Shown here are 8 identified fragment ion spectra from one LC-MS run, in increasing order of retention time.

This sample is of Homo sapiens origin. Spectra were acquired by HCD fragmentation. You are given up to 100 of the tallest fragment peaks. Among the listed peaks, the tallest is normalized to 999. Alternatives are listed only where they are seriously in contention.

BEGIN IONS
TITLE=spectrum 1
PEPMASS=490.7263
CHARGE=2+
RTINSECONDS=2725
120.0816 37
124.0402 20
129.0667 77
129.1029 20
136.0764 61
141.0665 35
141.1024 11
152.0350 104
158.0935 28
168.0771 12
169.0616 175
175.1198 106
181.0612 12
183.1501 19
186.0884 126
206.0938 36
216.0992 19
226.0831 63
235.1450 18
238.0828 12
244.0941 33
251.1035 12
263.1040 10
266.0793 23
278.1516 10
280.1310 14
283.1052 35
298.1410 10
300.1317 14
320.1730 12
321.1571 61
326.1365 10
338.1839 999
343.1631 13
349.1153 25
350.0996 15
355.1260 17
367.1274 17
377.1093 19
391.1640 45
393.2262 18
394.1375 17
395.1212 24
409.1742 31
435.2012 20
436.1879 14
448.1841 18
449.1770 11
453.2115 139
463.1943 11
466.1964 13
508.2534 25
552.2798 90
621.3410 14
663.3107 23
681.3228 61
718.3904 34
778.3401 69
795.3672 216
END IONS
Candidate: GQNEVDYR
Confidence: almost certain
Residues whose order the peaks leave open: G1-Q2
Identified fragments: 136.0764 [Y immonium]; 158.0935 [a2]; 168.0771 [b2-H2O]; 169.0616 [b2-NH3]; 175.1198 [y1]; 186.0884 [b2]; 216.0992 [int. NE-CO]; 226.0831 [int. NE-H2O]; 244.0941 [int. NE]; 283.1052 [b3-NH3]; 300.1317 [b3]; 320.1730 [y2-H2O]; 321.1571 [y2-NH3]; 338.1839 [y2]; 343.1631 [int. NEV]; 435.2012 [y3-H2O]; 436.1879 [y3-NH3]; 453.2115 [y3]; 552.2798 [y4]; 663.3107 [y5-H2O]; 681.3228 [y5]; 778.3401 [y6-NH3]; 795.3672 [y6]

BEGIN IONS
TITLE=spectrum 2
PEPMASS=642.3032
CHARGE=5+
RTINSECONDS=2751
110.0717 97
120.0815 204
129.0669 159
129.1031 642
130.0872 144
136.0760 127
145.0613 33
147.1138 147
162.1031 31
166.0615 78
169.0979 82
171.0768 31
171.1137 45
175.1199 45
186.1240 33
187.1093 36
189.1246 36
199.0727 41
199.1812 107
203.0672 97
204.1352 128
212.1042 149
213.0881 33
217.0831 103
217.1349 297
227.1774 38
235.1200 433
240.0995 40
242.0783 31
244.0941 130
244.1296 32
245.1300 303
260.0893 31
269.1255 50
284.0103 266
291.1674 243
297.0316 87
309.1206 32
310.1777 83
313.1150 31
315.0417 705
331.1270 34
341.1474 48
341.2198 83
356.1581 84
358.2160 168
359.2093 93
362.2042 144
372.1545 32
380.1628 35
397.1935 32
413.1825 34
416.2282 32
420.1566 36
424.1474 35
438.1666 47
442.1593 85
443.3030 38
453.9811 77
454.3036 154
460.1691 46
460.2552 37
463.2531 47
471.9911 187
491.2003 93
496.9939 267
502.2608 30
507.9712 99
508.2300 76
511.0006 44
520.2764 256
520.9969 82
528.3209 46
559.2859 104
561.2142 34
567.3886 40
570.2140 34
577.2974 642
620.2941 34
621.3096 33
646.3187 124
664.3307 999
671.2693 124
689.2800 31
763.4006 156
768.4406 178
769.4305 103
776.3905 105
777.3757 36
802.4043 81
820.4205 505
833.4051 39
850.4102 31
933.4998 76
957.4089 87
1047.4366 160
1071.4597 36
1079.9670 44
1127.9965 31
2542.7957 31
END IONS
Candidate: (ac)-EDC(cam)ESPAPEADRPHQRPFLIGVSGGTASGK
Confidence: highly likely
Residues whose order the peaks leave open: E1-L19
Identified fragments: 110.0717 [H immonium]; 120.0815 [F immonium]; 129.1031 [y1-H2O]; 130.0872 [y1-NH3]; 147.1138 [y1]; 186.1240 [y2-H2O]; 187.1093 [y2-NH3]; 204.1352 [y2]; 244.1296 [int. GVS]; 291.1674 [y3]; 358.2160 [int. PFL]; 362.2042 [y4]; 463.2531 [y5]; 502.2608 [y6-H2O]; 520.2764 [y6]; 528.3209 [int. PFLIG]; 559.2859 [y7-H2O]; 577.2974 [y7]; 646.3187 [y8-H2O]; 664.3307 [y8]; 763.4006 [y9]; 802.4043 [y10-H2O]; 820.4205 [y10]; 933.4998 [y11]

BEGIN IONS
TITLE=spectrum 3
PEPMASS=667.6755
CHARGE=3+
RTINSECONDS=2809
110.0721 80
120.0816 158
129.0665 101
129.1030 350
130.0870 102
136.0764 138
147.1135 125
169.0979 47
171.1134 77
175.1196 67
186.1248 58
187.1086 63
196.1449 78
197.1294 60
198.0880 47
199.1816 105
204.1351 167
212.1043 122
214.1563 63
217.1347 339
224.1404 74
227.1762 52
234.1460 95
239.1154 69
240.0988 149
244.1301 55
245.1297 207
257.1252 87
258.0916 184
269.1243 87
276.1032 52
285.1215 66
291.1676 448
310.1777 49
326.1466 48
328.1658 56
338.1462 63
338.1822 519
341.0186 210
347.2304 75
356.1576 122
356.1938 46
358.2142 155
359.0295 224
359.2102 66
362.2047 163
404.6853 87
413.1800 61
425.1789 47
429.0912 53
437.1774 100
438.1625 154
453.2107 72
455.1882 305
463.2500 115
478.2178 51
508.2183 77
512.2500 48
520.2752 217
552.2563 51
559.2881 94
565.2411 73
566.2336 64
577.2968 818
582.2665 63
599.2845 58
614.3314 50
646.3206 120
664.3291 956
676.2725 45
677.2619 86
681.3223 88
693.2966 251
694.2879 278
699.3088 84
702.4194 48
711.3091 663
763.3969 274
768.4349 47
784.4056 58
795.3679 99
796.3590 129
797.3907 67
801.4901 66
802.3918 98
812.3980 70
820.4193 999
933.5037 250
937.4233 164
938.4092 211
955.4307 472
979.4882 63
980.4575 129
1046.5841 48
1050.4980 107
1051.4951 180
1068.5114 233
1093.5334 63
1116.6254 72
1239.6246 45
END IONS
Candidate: QQPNGGEPFLIGVSGGTASGK
Confidence: almost certain
Residues whose order the peaks leave open: P3-G6, P8-F9
Identified fragments: 120.0816 [F immonium]; 129.1030 [y1-H2O]; 130.0870 [y1-NH3]; 147.1135 [y1]; 171.1134 [int. IG]; 186.1248 [y2-H2O]; 187.1086 [y2-NH3]; 199.1816 [int. LI-CO]; 204.1351 [y2]; 212.1043 [int. PN]; 217.1347 [int. PF-CO]; 227.1762 [int. LI]; 239.1154 [b2-H2O]; 240.0988 [b2-NH3]; 244.1301 [int. GVS]; 245.1297 [int. PF]; 257.1252 [b2]; 269.1243 [int. PNG]; 291.1676 [y3]; 326.1466 [int. PNGG]; 358.2142 [int. PFL]; 362.2047 [y4]; 455.1882 [int. PNGGE]; 463.2500 [y5]; 508.2183 [b5-NH3]; 520.2752 [y6]; 559.2881 [y7-H2O]; 565.2411 [b6-NH3]; 577.2968 [y7]; 582.2665 [b6]; 646.3206 [y8-H2O]; 664.3291 [y8]; 693.2966 [b7-H2O]; 694.2879 [b7-NH3]; 711.3091 [b7]; 763.3969 [y9]; 820.4193 [y10]; 933.5037 [y11]; 937.4233 [b9-H2O]; 938.4092 [b9-NH3]; 955.4307 [b9]; 1046.5841 [y12]; 1050.4980 [b10-H2O]; 1051.4951 [b10-NH3]; 1068.5114 [b10]

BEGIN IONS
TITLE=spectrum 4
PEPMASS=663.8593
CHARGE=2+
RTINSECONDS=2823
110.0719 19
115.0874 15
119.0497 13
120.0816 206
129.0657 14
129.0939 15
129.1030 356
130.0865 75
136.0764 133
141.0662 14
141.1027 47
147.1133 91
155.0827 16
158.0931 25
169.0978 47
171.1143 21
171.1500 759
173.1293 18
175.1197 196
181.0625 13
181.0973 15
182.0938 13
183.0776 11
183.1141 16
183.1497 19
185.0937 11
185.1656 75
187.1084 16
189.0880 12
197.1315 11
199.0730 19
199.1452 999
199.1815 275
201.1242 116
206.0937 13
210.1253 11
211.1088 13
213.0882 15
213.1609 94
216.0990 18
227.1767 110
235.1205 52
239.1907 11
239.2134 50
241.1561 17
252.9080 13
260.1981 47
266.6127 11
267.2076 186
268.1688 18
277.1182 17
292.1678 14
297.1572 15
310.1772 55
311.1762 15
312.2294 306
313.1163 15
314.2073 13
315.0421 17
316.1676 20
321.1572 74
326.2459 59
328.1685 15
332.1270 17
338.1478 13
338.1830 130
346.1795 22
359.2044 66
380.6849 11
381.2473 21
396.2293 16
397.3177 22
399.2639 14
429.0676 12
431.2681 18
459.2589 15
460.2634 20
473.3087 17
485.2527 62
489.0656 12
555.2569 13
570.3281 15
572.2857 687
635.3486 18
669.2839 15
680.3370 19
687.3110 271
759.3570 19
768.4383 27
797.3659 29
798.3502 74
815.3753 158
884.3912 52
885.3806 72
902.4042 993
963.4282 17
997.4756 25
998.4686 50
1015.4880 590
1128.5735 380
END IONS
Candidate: VVILSQDSFYR
Confidence: almost certain
Residues whose order the peaks leave open: none
Identified fragments: 120.0816 [F immonium]; 136.0764 [Y immonium]; 158.0931 [y1-NH3]; 171.1500 [a2]; 173.1293 [int. LS-CO]; 175.1197 [y1]; 183.1141 [int. LS-H2O]; 185.1656 [int. VI-CO]; 199.1452 [b2]; 199.1815 [int. IL-CO]; 201.1242 [int. LS]; 213.1609 [int. VI]; 216.0990 [int. SQ]; 227.1767 [int. IL]; 312.2294 [b3]; 314.2073 [int. ILS]; 321.1572 [y2-NH3]; 326.2459 [int. VIL]; 338.1830 [y2]; 485.2527 [y3]; 555.2569 [y4-NH3]; 572.2857 [y4]; 687.3110 [y5]; 797.3659 [y6-H2O]; 798.3502 [y6-NH3]; 815.3753 [y6]; 884.3912 [y7-H2O]; 885.3806 [y7-NH3]; 902.4042 [y7]; 997.4756 [y8-H2O]; 998.4686 [y8-NH3]; 1015.4880 [y8]; 1128.5735 [y9]

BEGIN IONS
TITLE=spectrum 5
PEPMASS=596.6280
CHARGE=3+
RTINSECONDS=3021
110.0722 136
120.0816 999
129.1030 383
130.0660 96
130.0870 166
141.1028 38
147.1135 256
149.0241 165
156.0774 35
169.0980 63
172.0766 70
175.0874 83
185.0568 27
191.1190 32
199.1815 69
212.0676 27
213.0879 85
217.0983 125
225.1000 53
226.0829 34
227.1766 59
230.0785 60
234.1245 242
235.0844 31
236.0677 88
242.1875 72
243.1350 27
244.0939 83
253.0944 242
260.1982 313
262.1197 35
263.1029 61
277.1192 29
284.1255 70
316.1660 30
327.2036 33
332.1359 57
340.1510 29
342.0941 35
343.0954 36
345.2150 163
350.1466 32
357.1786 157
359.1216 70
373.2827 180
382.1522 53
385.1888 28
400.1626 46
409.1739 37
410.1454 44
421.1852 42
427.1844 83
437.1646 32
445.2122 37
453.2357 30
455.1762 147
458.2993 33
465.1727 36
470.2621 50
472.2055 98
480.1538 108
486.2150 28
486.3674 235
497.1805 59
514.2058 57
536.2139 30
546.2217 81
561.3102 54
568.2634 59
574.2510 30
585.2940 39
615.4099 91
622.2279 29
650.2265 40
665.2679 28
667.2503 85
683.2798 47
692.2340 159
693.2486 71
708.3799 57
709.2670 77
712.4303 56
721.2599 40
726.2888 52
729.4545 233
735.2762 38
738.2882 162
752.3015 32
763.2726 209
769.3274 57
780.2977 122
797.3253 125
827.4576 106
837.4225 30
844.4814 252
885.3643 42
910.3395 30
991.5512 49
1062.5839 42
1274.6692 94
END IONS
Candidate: NFDHPDAFDNELILK
Confidence: almost certain
Residues whose order the peaks leave open: D3-H4, P5-D6
Identified fragments: 110.0722 [H immonium]; 120.0816 [F immonium]; 129.1030 [y1-H2O]; 130.0870 [y1-NH3]; 147.1135 [y1]; 199.1815 [int. LI-CO]; 213.0879 [int. PD]; 225.1000 [int. DH-CO]; 226.0829 [int. NE-H2O]; 227.1766 [int. LI]; 230.0785 [int. DN]; 234.1245 [a2]; 242.1875 [y2-H2O]; 243.1350 [int. EL]; 244.0939 [int. NE]; 253.0944 [int. DH]; 260.1982 [y2]; 262.1197 [b2]; 263.1029 [int. FD]; 284.1255 [int. PDA]; 350.1466 [int. DHP]; 357.1786 [int. NEL]; 359.1216 [int. DNE]; 373.2827 [y3]; 400.1626 [int. FDH]; 421.1852 [int. HPDA]; 465.1727 [int. DHPD]; 470.2621 [int. NELI]; 472.2055 [int. DNEL]; 486.2150 [a4]; 486.3674 [y4]; 497.1805 [b4-NH3]; 514.2058 [b4]; 546.2217 [int. PDAFD]; 615.4099 [y5]; 709.2670 [b6-NH3]; 712.4303 [y6-NH3]; 726.2888 [b6]; 729.4545 [y6]; 769.3274 [a7]; 780.2977 [b7-NH3]; 797.3253 [b7]; 827.4576 [y7-NH3]; 837.4225 [y14^2]; 844.4814 [y7]; 991.5512 [y8]; 1062.5839 [y9]; 1274.6692 [y11]

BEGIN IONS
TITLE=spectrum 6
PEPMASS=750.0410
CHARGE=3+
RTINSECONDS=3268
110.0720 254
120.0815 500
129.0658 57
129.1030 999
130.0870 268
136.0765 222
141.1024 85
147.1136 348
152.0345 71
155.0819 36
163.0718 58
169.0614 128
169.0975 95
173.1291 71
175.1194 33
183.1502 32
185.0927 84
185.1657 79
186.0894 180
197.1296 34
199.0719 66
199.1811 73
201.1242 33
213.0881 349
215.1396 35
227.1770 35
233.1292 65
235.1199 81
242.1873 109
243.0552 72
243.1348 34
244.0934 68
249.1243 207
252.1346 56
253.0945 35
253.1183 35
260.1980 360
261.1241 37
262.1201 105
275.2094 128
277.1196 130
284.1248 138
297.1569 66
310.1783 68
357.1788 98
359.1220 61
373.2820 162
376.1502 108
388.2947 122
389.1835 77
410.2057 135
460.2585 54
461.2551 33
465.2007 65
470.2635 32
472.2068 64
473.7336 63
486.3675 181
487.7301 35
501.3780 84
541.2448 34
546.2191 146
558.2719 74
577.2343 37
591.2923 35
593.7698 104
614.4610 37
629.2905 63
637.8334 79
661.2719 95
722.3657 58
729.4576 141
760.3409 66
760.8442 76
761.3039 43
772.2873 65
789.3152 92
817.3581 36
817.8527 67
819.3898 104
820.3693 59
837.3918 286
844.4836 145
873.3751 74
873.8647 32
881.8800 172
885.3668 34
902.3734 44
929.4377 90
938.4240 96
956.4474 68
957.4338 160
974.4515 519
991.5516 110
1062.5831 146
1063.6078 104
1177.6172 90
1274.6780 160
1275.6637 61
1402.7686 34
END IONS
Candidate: KGQFNFDHPDAFDNELILK
Confidence: almost certain
Residues whose order the peaks leave open: K1-F4, N5-F6
Identified fragments: 110.0720 [H immonium]; 120.0815 [F immonium]; 129.1030 [y1-H2O]; 130.0870 [y1-NH3]; 147.1136 [y1]; 169.0975 [b2-NH3]; 185.0927 [int. PD-CO]; 186.0894 [int. GQ]; 199.1811 [int. LI-CO]; 213.0881 [int. PD]; 215.1396 [int. EL-CO]; 227.1770 [int. LI]; 235.1199 [int. HP]; 242.1873 [y2-H2O]; 243.1348 [int. EL]; 244.0934 [int. NE]; 253.0945 [int. DH]; 260.1980 [y2]; 262.1201 [int. FN]; 284.1248 [int. PDA]; 297.1569 [b3-NH3]; 357.1788 [int. NEL]; 359.1220 [int. DNE]; 373.2820 [y3]; 461.2551 [b4]; 470.2635 [int. NELI]; 472.2068 [int. DNEL]; 486.3675 [y4]; 487.7301 [b8^2]; 546.2191 [int. PDAFD]; 558.2719 [b5-NH3]; 593.7698 [b10^2]; 629.2905 [b11^2]; 637.8334 [y11^2]; 722.3657 [b6]; 729.4576 [y6]; 760.3409 [b13^2]; 760.8442 [b13^2 M+1]; 817.3581 [b14^2]; 817.8527 [b14^2 M+1]; 819.3898 [b7-H2O]; 820.3693 [b7-NH3]; 837.3918 [b7]; 844.4836 [y7]; 873.3751 [b15-NH3^2]; 881.8800 [b15^2]; 938.4240 [b16^2]; 956.4474 [b8-H2O]; 957.4338 [b8-NH3]; 974.4515 [b8]; 991.5516 [y8]; 1062.5831 [y9]; 1177.6172 [y10]; 1274.6780 [y11]

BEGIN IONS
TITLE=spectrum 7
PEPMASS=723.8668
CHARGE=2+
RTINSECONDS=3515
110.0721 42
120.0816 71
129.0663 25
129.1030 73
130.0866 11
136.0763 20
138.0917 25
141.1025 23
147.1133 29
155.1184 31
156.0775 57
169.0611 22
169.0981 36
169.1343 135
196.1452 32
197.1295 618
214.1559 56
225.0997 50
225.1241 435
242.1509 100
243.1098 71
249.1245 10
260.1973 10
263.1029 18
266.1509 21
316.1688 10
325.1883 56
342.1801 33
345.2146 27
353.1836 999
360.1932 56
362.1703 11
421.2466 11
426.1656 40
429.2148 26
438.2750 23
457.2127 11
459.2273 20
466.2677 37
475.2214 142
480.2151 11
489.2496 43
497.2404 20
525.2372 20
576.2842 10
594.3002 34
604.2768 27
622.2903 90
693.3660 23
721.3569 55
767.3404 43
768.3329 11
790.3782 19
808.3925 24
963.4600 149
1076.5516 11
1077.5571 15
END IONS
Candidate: (ac)-TVQIPVYDFVSH
Confidence: almost certain
Residues whose order the peaks leave open: T1-Q3, P5-V6
Identified fragments: 110.0721 [H immonium]; 120.0816 [F immonium]; 136.0763 [Y immonium]; 156.0775 [y1]; 169.1343 [int. PV-CO]; 197.1295 [int. PV]; 214.1559 [int. QI-CO]; 225.0997 [y2-H2O]; 225.1241 [b2-H2O]; 242.1509 [int. QI]; 243.1098 [y2]; 263.1029 [int. DF]; 342.1801 [y3]; 353.1836 [b3-H2O]; 360.1932 [int. PVY]; 362.1703 [int. DFV]; 426.1656 [int. YDF]; 438.2750 [int. VQIP]; 466.2677 [b4-H2O]; 475.2214 [int. PVYD]; 489.2496 [y4]; 525.2372 [int. VYDF]; 594.3002 [y10-NH3^2]; 604.2768 [y5]; 622.2903 [int. PVYDF]; 721.3569 [int. PVYDFV]; 767.3404 [y6]; 963.4600 [y8]; 1076.5516 [y9]

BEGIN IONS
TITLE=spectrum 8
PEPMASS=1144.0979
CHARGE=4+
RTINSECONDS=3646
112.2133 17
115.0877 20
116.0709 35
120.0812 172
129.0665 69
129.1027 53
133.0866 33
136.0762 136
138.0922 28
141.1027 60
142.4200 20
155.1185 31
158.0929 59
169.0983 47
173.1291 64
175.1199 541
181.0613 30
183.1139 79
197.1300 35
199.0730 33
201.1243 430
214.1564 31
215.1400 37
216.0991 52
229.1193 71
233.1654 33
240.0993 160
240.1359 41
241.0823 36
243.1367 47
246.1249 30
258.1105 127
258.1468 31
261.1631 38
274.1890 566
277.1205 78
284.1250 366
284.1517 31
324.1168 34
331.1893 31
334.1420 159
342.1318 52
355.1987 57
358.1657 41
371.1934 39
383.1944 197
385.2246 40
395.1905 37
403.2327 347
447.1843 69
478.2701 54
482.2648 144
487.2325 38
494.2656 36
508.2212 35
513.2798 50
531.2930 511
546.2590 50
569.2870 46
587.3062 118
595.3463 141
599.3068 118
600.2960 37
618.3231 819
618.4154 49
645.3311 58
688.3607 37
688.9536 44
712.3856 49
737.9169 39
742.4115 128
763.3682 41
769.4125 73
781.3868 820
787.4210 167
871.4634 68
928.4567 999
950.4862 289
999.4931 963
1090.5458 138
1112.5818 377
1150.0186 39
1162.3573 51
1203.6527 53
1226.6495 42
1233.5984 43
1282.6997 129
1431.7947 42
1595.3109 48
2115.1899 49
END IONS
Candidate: (ac)-QIPVYDFVSHSRKEETVTVYPADVVLFEGILAFYSQEVR
Confidence: highly likely
Residues whose order the peaks leave open: Q1-E28, G29-I30
Identified fragments: 120.0812 [F immonium]; 136.0762 [Y immonium]; 141.1027 [int. PA-CO]; 158.0929 [y1-NH3]; 169.0983 [int. PA]; 173.1291 [int. TV-CO]; 175.1199 [y1]; 183.1139 [int. TV-H2O]; 197.1300 [int. PV]; 201.1243 [int. TV]; 216.0991 [int. SQ]; 229.1193 [int. EV]; 233.1654 [int. LF-CO]; 240.0993 [int. QE-H2O]; 240.1359 [int. KE-H2O]; 258.1105 [int. QE]; 258.1468 [int. KE]; 261.1631 [int. LF]; 274.1890 [y2]; 277.1205 [int. FE]; 284.1250 [int. PAD]; 334.1420 [int. FEG]; 383.1944 [int. PADV]; 385.2246 [y3-H2O]; 403.2327 [y3]; 482.2648 [int. PADVV]; 513.2798 [y4-H2O]; 531.2930 [y4]; 595.3463 [int. PADVVL]; 618.3231 [y5]; 781.3868 [y6]; 928.4567 [y7]; 999.4931 [y8]; 1112.5818 [y9]; 1282.6997 [y11]